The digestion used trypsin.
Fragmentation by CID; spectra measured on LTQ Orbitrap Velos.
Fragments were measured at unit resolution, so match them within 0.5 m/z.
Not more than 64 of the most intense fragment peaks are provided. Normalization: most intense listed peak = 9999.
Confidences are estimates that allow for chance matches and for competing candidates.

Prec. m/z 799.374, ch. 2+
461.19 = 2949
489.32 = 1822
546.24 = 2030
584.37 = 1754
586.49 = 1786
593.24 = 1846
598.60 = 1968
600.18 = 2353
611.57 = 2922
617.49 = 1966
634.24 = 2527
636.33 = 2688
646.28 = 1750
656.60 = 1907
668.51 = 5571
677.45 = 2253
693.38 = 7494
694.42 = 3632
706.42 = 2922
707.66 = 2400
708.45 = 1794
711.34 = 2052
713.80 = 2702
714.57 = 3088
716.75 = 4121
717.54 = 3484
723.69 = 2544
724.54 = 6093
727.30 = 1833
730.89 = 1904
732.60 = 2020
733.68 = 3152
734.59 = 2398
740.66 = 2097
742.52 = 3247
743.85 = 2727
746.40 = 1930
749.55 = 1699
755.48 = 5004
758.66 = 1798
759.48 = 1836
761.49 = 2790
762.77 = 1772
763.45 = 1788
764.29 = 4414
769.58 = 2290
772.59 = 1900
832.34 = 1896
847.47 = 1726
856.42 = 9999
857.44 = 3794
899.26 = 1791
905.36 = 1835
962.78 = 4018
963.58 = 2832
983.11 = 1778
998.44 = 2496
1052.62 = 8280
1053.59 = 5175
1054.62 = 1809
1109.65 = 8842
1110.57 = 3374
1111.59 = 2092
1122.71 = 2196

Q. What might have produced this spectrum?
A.
1) EMDLGPVYGFQWR	99%

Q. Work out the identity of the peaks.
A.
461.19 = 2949 n/a
489.32 = 1822 b4 or y3
546.24 = 2030 b5
584.37 = 1754 n/a
586.49 = 1786 n/a
593.24 = 1846 n/a
598.60 = 1968 n/a
600.18 = 2353 n/a
611.57 = 2922 n/a
617.49 = 1966 n/a
634.24 = 2527 n/a
636.33 = 2688 y4
646.28 = 1750 n/a
656.60 = 1907 n/a
668.51 = 5571 n/a
677.45 = 2253 n/a
693.38 = 7494 y5
694.42 = 3632 y5 M+1
706.42 = 2922 n/a
707.66 = 2400 n/a
708.45 = 1794 n/a
711.34 = 2052 n/a
713.80 = 2702 n/a
714.57 = 3088 n/a
716.75 = 4121 n/a
717.54 = 3484 n/a
723.69 = 2544 n/a
724.54 = 6093 n/a
727.30 = 1833 n/a
730.89 = 1904 n/a
732.60 = 2020 n/a
733.68 = 3152 n/a
734.59 = 2398 n/a
740.66 = 2097 n/a
742.52 = 3247 b7
743.85 = 2727 n/a
746.40 = 1930 n/a
749.55 = 1699 n/a
755.48 = 5004 n/a
758.66 = 1798 n/a
759.48 = 1836 n/a
761.49 = 2790 n/a
762.77 = 1772 n/a
763.45 = 1788 n/a
764.29 = 4414 n/a
769.58 = 2290 n/a
772.59 = 1900 n/a
832.34 = 1896 n/a
847.47 = 1726 n/a
856.42 = 9999 y6
857.44 = 3794 y6 M+1
899.26 = 1791 n/a
905.36 = 1835 b8
962.78 = 4018 n/a
963.58 = 2832 n/a
983.11 = 1778 n/a
998.44 = 2496 n/a
1052.62 = 8280 y8
1053.59 = 5175 y8 M+1
1054.62 = 1809 n/a
1109.65 = 8842 y9
1110.57 = 3374 y9 M+1
1111.59 = 2092 n/a
1122.71 = 2196 n/a

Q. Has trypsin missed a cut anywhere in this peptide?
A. No, none.

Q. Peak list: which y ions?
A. y4, y5, y6, y8 and y9.

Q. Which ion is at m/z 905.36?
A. The ion b8 gives the peak at m/z 905.36; it corresponds to the first 8 residues (EMDLGPVY), charge 1+.

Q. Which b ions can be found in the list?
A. b5, b7 and b8.